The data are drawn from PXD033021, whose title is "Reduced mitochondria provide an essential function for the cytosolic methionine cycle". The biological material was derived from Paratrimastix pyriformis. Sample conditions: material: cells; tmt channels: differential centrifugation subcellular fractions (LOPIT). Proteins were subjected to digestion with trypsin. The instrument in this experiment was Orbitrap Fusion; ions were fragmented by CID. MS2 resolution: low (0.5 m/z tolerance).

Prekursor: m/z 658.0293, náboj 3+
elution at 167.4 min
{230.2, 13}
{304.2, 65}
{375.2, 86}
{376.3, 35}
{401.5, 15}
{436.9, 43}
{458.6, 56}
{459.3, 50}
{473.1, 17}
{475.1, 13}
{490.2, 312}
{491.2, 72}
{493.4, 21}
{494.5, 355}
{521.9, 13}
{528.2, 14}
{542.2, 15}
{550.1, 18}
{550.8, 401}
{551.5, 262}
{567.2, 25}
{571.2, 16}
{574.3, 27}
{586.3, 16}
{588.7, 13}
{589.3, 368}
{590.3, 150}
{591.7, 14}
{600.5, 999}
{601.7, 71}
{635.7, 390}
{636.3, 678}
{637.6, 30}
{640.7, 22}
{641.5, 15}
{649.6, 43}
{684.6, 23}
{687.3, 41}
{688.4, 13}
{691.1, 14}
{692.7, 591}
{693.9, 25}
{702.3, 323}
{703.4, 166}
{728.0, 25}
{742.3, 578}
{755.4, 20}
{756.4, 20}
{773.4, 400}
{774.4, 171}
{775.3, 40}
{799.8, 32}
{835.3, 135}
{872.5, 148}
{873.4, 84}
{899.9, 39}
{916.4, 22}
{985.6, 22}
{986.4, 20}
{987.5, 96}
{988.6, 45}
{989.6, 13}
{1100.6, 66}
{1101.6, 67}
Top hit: (tmt)-MNVLNDALVAIVN(deam)AER
Match confidence: 98%
Formula: C82[13C]4H147N22[15N]O27S | Precursor error: -0.1 ppm | Cleavages seen: 11 of 15 | Taxon: Paratrimastix pyriformis | Observed mass: 1971.066 Da | Order not shown by the fragments: M1-V3, N5-D6, E15-R16
Annotation:
{230.2, 13} = unassigned
{304.2, 65} = y2
{375.2, 86} = y3
{376.3, 35} = unassigned
{401.5, 15} = unassigned
{436.9, 43} = y8 2+
{458.6, 56} = unassigned
{459.3, 50} = unassigned
{473.1, 17} = unassigned
{475.1, 13} = unassigned
{490.2, 312} = y4
{491.2, 72} = y4 13C
{493.4, 21} = y9 2+
{494.5, 355} = b7 2+
{521.9, 13} = unassigned
{528.2, 14} = unassigned
{542.2, 15} = unassigned
{550.1, 18} = unassigned
{550.8, 401} = b8 2+
{551.5, 262} = unassigned
{567.2, 25} = unassigned
{571.2, 16} = unassigned
{574.3, 27} = b3
{586.3, 16} = unassigned
{588.7, 13} = unassigned
{589.3, 368} = y5
{590.3, 150} = y5 13C
{591.7, 14} = unassigned
{600.5, 999} = b9 2+
{601.7, 71} = unassigned
{635.7, 390} = unassigned
{636.3, 678} = b10 2+
{637.6, 30} = unassigned
{640.7, 22} = unassigned
{641.5, 15} = unassigned
{649.6, 43} = unassigned
{684.6, 23} = unassigned
{687.3, 41} = b4
{688.4, 13} = b4 13C
{691.1, 14} = unassigned
{692.7, 591} = b11 2+
{693.9, 25} = unassigned
{702.3, 323} = y6
{703.4, 166} = y6 13C
{728.0, 25} = unassigned
{742.3, 578} = b12 2+
{755.4, 20} = y7-H2O
{756.4, 20} = y7-NH3
{773.4, 400} = y7
{774.4, 171} = y7 13C
{775.3, 40} = unassigned
{799.8, 32} = unassigned
{835.3, 135} = b14 2+
{872.5, 148} = y8
{873.4, 84} = y8 13C
{899.9, 39} = unassigned
{916.4, 22} = b6
{985.6, 22} = y9
{986.4, 20} = unassigned
{987.5, 96} = b7
{988.6, 45} = b7 13C
{989.6, 13} = unassigned
{1100.6, 66} = b8
{1101.6, 67} = unassigned